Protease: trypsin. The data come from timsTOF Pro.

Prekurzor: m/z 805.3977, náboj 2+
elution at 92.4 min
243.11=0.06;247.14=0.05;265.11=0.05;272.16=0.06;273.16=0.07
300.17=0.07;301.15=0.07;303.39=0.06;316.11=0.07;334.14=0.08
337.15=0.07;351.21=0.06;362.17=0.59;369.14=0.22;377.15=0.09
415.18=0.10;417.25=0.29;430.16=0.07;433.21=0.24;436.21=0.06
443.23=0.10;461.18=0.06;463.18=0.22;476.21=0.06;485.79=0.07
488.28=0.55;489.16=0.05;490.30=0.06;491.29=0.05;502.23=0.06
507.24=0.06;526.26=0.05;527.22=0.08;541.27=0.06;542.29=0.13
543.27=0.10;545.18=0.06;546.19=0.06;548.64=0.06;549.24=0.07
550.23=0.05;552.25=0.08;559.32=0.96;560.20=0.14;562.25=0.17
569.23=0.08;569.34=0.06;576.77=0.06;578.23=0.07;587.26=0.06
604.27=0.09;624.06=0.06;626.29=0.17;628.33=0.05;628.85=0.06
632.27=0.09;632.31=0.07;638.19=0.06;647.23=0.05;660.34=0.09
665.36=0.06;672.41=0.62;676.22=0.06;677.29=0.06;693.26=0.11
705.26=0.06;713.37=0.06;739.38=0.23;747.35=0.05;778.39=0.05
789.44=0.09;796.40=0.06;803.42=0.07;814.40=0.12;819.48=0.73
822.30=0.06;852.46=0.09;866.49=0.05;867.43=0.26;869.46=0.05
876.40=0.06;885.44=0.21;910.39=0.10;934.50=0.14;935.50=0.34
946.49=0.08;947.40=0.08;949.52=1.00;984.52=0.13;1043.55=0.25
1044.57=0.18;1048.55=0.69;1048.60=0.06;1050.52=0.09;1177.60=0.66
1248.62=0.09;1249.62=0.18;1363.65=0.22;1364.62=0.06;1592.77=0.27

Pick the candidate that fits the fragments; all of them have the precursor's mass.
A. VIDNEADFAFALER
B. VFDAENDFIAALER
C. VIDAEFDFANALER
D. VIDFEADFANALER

VFDAENDFIAALER, candidate B. Count the b and y ions that match: 2 for A, 14 for B, 2 for C and 2 for D.

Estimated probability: 99%
Matched peaks: 247.14 (b(2)), 316.11 (internal DAE), 334.14 (internal FDA), 362.17 (b(3)), 377.15 (internal NDF), 417.25 (y(3)), 430.16 (internal DAEN), 433.21 (b(4)), 488.28 (y(4)), 542.29 (y(5)-NH3), 559.32 (y(5)), 562.25 (b(5)), 672.41 (y(6)), 747.35 (y(13)-NH3++), 796.40 (parent-H2O++), 819.48 (y(7)), 934.50 (y(8)), 1048.55 (y(9)), 1177.60 (y(10)), 1248.62 (y(11)), 1363.65 (y(12))